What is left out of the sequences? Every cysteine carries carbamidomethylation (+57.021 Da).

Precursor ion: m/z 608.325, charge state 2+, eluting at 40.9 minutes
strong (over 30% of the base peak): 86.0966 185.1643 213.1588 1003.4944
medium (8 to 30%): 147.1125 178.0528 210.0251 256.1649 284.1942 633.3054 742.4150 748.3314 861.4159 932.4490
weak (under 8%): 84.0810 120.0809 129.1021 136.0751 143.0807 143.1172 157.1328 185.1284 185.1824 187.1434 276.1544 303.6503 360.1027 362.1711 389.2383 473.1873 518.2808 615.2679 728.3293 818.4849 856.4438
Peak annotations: 147.1125 -> y1 +K | 276.1544 -> y2 +E | 389.2383 -> y3 +L | 518.2808 -> y4 +E | 633.3054 -> y5 +D | 748.3314 -> y6 +D | 861.4159 -> y7 +L | 932.4490 -> y8 +A | 1003.4944 -> y9 +A | 213.1588 -> b2 +VL | 284.1942 -> b3 +A | 129.1021 -> y1-H2O | 185.1643 -> a2 | 143.0807 -> internal AA | 157.1328 -> internal LA-CO | 185.1284 -> internal LA | 256.1649 -> internal LAA | 360.1027 -> internal DDE | 473.1873 -> internal LDDE | 84.0810 -> imm K-NH3 | 86.0966 -> imm L/I
Assignment: VLAALDDELEK
Chance of being right: 99%
Alternatives: nothing close
Molecular formula: C53H90N12O20
Species: Amycolatopsis mediterranei
Order not fixed by the main ion series: V1-L2

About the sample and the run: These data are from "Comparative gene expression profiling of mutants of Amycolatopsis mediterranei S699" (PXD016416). The sample analysed here came from Amycolatopsis mediterranei S699. Sample conditions: material: cells. Protease for the digest: trypsin. Data were collected on Q Exactive.